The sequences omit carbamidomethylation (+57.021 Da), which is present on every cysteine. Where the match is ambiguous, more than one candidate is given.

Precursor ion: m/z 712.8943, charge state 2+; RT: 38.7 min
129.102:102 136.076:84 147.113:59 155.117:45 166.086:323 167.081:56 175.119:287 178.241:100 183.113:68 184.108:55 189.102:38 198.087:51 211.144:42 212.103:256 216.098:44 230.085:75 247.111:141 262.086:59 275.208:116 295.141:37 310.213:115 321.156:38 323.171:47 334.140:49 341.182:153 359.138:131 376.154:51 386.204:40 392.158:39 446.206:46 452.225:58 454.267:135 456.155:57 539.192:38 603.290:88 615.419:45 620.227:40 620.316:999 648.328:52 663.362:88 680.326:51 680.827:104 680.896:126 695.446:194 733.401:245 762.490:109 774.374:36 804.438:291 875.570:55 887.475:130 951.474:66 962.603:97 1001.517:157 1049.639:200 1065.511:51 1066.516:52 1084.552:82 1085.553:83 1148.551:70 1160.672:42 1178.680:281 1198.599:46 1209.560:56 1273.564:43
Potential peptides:
1. VM[Oxidation]ESSLFNLIKK, 0.99
Modifications: oxidation on M2 | Molecular formula: C64H109N15O19S | Precursor mass error: -0.3 ppm | Share of listed intensity explained: 23% | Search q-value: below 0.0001 | Taxon: Prevotella intermedia | Measured neutral mass: 1423.774 Da | Order taken from the database: N8-I10
Explained peaks:
129.102	y1-H2O
147.113	y1
183.113	b2-CH4SO
247.111	b2
275.208	y2
376.154	b3
615.419	y5
663.362	y11++
680.896	p-CH4SO++
762.490	y6
875.570	y7
962.603	y8
1049.639	y9
1160.672	y10-H2O
1178.680	y10

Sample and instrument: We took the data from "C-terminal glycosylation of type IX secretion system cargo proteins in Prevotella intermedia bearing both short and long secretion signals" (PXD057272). Species sampled: Prevotella intermedia ATCC 25611 = DSM 20706. Sample conditions: strain: ATCC 25611; medium: brain-heart infusion and tryptic soy broth with hemin, vitamin K and cysteine; time: 24 h growth. Proteolysis: trypsin. Mass spectrometer used: Orbitrap Fusion Lumos.